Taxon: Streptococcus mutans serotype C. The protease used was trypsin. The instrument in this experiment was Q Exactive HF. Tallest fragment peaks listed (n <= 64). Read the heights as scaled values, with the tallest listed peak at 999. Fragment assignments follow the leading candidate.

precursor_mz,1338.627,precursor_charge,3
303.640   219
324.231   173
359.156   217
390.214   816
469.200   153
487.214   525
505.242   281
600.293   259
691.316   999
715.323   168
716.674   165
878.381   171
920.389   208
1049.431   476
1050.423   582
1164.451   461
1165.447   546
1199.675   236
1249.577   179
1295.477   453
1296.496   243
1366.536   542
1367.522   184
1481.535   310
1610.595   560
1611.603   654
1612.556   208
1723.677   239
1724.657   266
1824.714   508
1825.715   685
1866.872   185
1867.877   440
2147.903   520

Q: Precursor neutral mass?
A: 4012.859 Da, found by subtracting 1.00728 from the m/z and multiplying the difference by 3.

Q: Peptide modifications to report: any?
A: Modifications to report: none.

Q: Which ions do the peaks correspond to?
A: y3 390.21 | y4 505.24 | y5 691.32 | y7 920.39 | y8 1049.43 | y9 1164.45 | y10 1295.48 | y11 1366.54 | y12 1481.54 | y13 1610.60 | y14 1723.68 | y15 1824.71 | b4 359.16 | b5 487.21 | b6 600.29 | b7 715.32 | b8 878.38 | b11 1249.58 | b5-H2O 469.20 | y9+i 1165.45 | y13+i 1611.60 | y15+i 1825.72

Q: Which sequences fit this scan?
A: SAAEQIDYIEELVNKYPIITIEDAMDENDWDGWK
Certainty: near certain

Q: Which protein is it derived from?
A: Enolase (eno, Q8DTS9), residues 268 to 301.